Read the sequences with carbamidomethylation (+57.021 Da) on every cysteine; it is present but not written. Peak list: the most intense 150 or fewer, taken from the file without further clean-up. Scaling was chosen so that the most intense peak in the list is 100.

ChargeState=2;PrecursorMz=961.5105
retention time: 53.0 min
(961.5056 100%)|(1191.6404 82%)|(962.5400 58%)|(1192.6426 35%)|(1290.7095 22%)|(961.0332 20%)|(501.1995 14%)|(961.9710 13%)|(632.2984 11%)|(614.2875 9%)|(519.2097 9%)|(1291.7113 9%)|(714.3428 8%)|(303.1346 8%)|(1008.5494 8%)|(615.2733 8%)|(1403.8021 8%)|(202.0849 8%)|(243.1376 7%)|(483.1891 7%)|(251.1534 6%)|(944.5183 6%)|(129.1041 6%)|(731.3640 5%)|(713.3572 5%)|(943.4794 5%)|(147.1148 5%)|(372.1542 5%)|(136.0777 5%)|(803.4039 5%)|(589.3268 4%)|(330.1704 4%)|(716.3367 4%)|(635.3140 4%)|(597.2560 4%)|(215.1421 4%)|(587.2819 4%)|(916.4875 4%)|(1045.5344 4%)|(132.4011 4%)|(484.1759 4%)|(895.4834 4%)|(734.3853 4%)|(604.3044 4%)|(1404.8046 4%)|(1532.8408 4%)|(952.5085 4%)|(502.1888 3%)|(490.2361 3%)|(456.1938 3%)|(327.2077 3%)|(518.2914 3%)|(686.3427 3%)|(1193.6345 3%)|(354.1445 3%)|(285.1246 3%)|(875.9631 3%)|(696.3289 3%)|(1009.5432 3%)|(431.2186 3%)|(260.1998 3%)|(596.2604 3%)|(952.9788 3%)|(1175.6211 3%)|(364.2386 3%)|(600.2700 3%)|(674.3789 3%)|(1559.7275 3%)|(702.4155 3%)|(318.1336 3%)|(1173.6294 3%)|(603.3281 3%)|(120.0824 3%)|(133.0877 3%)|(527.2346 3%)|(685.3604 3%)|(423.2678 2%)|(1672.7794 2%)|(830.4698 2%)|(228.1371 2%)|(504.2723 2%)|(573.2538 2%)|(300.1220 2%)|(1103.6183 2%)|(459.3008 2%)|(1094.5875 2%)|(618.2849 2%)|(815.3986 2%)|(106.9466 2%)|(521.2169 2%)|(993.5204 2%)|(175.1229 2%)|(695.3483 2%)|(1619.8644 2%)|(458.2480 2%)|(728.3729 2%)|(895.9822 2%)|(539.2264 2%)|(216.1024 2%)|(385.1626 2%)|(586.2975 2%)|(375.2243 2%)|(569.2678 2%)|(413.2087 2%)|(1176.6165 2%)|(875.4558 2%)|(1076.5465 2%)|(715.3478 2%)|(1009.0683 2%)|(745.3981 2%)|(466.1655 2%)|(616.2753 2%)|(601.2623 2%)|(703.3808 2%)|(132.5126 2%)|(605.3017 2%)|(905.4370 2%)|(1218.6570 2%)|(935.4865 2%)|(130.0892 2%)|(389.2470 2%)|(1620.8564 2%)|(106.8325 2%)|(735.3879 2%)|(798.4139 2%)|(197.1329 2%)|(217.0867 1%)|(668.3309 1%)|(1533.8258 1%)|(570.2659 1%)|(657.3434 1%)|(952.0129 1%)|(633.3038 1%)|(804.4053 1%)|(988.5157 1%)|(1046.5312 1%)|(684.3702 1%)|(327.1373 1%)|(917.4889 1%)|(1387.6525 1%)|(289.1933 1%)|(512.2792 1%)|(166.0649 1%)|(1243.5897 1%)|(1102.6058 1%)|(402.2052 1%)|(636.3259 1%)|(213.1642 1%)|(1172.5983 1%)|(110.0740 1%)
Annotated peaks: y1+ (147.11), y3+ (389.25), y4+ (518.29), y5+ (589.33), y6+ (702.42), y7+ (830.47), y9+ (1094.59), y10+ (1191.64), y11+ (1290.71), y12+ (1403.80), y13+ (1532.84), y14+ (1619.86), b2+ (202.08), b3+ (303.13), b5+ (519.21), b6+ (632.30), b7+ (731.36), y1-H2O+ (129.10), y1-NH3+ (130.09), y10-H2O+ (1173.63), b3-H2O+ (285.12), b4-H2O+ (372.15), b5-H2O+ (501.20), b5-NH3+ (502.19), b6-H2O+ (614.29), b6-NH3+ (615.27), b7-H2O+ (713.36), b7-NH3+ (714.34), a6+ (604.30), parent-H2O++ (952.51), parent-NH3++ (952.98), parent++ (961.51), internal VP (197.13), internal IV (213.16), internal EI-CO (215.14), internal NT (216.10), internal SE (217.09), internal EI (243.14), internal TSE-H2O (300.12), internal TSE (318.13), internal SEI (330.17), internal TSEI (431.22), internal PTYQ (490.24), Y immonium (136.08), b6-NH3+ iso1 (616.28), b6+ iso1 (633.30), b7-NH3+ iso1 (715.35), y10+ iso1 (1192.64), y11+ iso1 (1291.71), y12+ iso1 (1404.80), y14+ iso1 (1620.86)
Peptide call: SNTSEIVPTYQIAELEK, 90%
Precursor error: +20.0 ppm; Explained intensity: 58%; Bond coverage: 13 of 16; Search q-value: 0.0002; Source protein: YjjG family noncanonical pyrimidine nucleotidase (RAK27_01575, A0AAW9JPT9); Organism: Carnobacterium maltaromaticum; Precursor neutral mass: 1921.006 Da

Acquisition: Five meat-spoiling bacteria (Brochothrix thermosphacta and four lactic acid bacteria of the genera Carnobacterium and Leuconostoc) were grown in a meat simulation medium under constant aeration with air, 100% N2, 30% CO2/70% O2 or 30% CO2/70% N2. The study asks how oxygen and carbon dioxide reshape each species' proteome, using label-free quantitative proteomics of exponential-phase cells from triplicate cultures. Enzymatic digestion was performed using trypsin. Data were collected with HCD fragmentation on Q Exactive HF-X.